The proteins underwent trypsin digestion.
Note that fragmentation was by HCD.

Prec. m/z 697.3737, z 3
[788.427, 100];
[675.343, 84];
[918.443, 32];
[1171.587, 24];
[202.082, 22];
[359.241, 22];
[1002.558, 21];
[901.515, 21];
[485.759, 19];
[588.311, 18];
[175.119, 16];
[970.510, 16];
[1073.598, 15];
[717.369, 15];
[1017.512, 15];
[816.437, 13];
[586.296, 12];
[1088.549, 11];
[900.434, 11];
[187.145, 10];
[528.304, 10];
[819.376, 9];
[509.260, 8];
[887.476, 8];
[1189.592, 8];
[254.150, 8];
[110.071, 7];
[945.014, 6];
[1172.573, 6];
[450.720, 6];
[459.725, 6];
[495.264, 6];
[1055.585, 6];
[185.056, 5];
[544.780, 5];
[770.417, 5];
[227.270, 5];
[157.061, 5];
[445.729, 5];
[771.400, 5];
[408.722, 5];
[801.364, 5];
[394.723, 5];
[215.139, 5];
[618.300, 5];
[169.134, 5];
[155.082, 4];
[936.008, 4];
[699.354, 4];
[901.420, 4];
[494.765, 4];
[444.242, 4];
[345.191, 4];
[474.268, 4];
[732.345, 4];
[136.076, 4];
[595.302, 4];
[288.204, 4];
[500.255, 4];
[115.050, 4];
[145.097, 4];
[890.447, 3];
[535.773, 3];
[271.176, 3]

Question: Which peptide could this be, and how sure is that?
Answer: SNPPAHGASVVATILSNDALR
P(correct): 0.99

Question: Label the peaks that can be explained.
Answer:
Imm-H 110.071
y1 175.119
b2-NH3 185.056
TI-CO internal 187.145
b2 202.082
TI internal 215.139
y2-NH3 271.176
y2 288.204
y3 359.241
b10-H2O++ 450.720
b10++ 459.725
y4 474.268
b11-H2O++ 500.255
b11++ 509.260
b12-H2O++ 535.773
b12++ 544.780
b13-H2O++ 586.296
y5 588.311
b13++ 595.302
y6 675.343
b8 732.345
y7-H2O 770.417
y7-NH3 771.400
y7 788.427
b9-H2O 801.364
b9 819.376
y18-H2O++ 887.476
a10 890.447
b10-H2O 900.434
b10-NH3 901.420
y8 901.515
b10 918.443
y19-H2O++ 936.008
y19++ 945.014
y9 1002.558
b11 1017.512
y10-H2O 1055.585
y10 1073.598
b12 1088.549
b13-H2O 1171.587
b13-NH3 1172.573
b13 1189.592

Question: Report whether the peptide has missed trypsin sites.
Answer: The peptide contains none.

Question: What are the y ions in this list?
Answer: y1, y2, y3, y4, y5, y6, y7, y8, y9, y10 and y19.